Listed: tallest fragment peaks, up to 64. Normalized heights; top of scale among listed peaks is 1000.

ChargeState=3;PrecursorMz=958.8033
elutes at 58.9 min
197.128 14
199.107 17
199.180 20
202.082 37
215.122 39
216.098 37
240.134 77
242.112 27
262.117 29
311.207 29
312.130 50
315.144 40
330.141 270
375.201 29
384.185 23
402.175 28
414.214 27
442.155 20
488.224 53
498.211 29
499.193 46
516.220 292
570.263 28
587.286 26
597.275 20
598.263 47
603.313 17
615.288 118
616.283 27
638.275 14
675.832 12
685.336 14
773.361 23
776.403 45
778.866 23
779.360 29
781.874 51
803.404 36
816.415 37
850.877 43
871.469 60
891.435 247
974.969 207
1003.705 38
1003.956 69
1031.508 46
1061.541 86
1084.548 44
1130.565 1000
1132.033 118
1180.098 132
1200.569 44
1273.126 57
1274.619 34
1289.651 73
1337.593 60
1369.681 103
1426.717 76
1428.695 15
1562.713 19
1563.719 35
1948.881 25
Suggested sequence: NSQWVPTLPNSSHHLDAVPCSTTINR
Reliability: 90%
Lower-ranked matches: -
PTMs: none; Chemical formula: C123H192N38O40S; Theoretical neutral mass: 2873.3879 Da; Explained intensity: 69%; Order not shown by the fragments: N1-S2, P6-T7, P9-H13, L15-D16, A17-V18, P19-R26
Labelled peaks:
891.435,y(8)
1061.541,y(10) +AV
1289.651,y(12) +LD
1426.717,y(13) +H
974.969,y(18)^2+
1031.508,y(19)^2+ +L
1130.565,y(21)^2+ +PT
1180.098,y(22)^2+ +V
1273.126,y(23)^2+ +W
202.082,b(2) +NS
330.141,b(3) +Q
516.220,b(4) +W
615.288,b(5) +V
312.130,b(3)-18
498.211,b(4)-18
499.193,b(4)-17
597.275,b(5)-18
598.263,b(5)-17
488.224,a(4)
197.128,internal VP
199.107,internal PT
216.098,internal SQ
315.144,internal QW
402.175,internal SQW
414.214,internal QWV

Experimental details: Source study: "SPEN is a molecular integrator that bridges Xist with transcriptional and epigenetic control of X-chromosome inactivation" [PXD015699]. Organism: Mus musculus. The sample was digested using trypsin. Acquisition details: instrument Q Exactive HF-X, fragmentation HCD.